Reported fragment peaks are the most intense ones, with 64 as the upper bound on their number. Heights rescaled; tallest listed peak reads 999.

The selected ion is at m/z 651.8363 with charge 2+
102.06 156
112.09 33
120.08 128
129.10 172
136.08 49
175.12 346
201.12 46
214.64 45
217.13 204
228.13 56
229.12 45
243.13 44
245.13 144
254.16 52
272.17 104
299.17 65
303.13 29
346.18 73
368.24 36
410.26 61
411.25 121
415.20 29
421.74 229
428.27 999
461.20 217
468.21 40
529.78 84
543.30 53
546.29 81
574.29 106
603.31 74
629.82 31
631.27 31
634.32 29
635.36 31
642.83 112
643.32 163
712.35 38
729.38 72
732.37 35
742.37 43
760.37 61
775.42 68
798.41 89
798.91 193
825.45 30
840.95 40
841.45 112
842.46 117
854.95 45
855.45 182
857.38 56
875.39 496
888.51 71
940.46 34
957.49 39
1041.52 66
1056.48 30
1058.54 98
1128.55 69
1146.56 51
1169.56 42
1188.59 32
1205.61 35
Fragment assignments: y1 +R (175.12), y3 +PR (428.27), y4 +D (543.30), y5 +W (729.38), y6 +L (842.46), y6^2 (421.74), y7 +D (957.49), y8 +T (1058.54), y8^2 (529.78), y9 +F (1205.61), y9^2 (603.31), b2 +PF (245.13), b3 +T (346.18), b4 +D (461.20), b5 +L (574.29), b6 +W (760.37), b7 +D (875.39), b9 +PR (1128.55), y3-H2O (410.26), y3-NH3 (411.25), y5-NH3 (712.35), y6-NH3 (825.45), y7-NH3 (940.46), y8-NH3 (1041.52), y9-NH3 (1188.59), b7-H2O (857.38), a2 (217.13), a5 (546.29), a6 (732.37), parent-H2O^2 (642.83), parent-NH3^2 (643.32), int. DL-CO (201.12), int. DL (229.12), int. PR (254.16), int. DLW (415.20), imm(R-NH3) (112.09), imm(F) (120.08)
Sequence: PFTDLWDPRR (confident)
Elemental formula: C60H87N17O16
Calculated monoisotopic mass: 1301.6517 Da
Precursor error: +4.9 ppm
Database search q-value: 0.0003
Observed mass: 1301.658 Da
Termini: one end was not made by the enzyme
Order taken from the database: P8-R9

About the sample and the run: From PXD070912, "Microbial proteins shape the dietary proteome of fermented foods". Conditions of this sample: material: tempeh; extract: SDS lysate, S-Trap tryptic peptides. Enzyme used for proteolysis: trypsin. Tandem mass spectra were obtained on Orbitrap Exploris 480 by means of HCD fragmentation.